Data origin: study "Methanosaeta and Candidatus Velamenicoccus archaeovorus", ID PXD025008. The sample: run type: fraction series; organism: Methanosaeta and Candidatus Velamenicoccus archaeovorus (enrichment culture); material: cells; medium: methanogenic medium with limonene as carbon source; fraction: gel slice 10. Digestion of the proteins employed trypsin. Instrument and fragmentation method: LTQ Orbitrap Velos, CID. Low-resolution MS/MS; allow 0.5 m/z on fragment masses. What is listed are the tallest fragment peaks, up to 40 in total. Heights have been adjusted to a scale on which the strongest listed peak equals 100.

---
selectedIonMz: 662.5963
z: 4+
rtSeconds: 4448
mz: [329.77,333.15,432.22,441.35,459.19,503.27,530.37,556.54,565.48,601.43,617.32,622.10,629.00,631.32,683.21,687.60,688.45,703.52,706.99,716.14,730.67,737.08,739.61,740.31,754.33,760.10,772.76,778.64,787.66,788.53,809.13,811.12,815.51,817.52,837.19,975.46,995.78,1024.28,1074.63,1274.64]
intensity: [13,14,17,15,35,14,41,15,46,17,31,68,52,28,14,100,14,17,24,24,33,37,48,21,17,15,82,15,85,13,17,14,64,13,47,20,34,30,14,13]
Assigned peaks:
459.19: y5
530.37: y6 +A
601.43: y7 +A
329.77: y8^2+ +G
565.48: y12^2+
622.10: y13^2+ +L
687.60: y14^2+ +M
737.08: y15^2+ +V
787.66: y16^2+ +T
837.19: y17^2+ +V
772.76: y23^3+
333.15: b3 +GFQ
432.22: b4 +V
503.27: b5 +A
975.46: b9
1074.63: b10 +V
1274.64: b12 +TV
703.52: b13^2+ +M
760.10: b14^2+ +L
995.78: b18^2+
1024.28: b19^2+ +G
441.35: y5-H2O
778.64: y16-H2O^2+
739.61: y22^3+ or y9-H2O
815.51: b15-H2O^2+ or y24^3+
Match: GFQVAEEDVVTVMLEDKVGAAAAVAK (confident)
Modified residues: none; Elemental formula: C116H191N29O39S; Monoisotopic mass: 2646.3575 Da; Precursor error: -0.5 ppm; Share of listed intensity explained: 73%; Bond coverage: 13 of 25; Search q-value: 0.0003; Observed mass: 2646.356 Da; Residues the ladder does not order: G1-Q3, E6-V9, E15-V18, A22-K26